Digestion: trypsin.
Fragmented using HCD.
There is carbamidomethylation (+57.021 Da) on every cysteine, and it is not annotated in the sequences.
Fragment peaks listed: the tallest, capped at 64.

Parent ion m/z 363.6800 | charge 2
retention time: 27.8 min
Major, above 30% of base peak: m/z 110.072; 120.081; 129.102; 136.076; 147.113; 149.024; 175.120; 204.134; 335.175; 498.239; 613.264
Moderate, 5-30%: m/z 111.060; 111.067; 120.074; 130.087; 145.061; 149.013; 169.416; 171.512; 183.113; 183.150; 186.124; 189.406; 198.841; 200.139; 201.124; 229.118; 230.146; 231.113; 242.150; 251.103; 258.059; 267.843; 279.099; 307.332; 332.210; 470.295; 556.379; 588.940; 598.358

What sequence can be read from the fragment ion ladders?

From precursor m/z 363.6800 and charge 2+, the neutral mass comes to 725.345 Da.

y-ion series, C-terminus onward, starting at 19.018 (water plus a proton):
y1 147.113: +128.095 = K
y2 204.134: +57.021 = G
y3 335.175: +131.041 = M
y4 498.239: +163.064 = Y
y5 613.264: +115.025 = D
Beyond the last y ion, up to the whole peptide (MH+): 113.09 = L/I

The match is the peptide IDYMGK. Its calculated mass is 725.342 Da. These steps cannot tell L from I.

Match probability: 90%
Peak labels: 129.102 [y1-H2O]; 130.087 [y1-NH3]; 136.076 [imm(Y)]; 147.113 [y1]; 186.124 [y2-H2O]; 201.124 [a2]; 204.134 [y2]; 229.118 [b2]; 251.103 [int DY-CO]; 279.099 [int DY]; 335.175 [y3]; 498.239 [y4]; 613.264 [y5]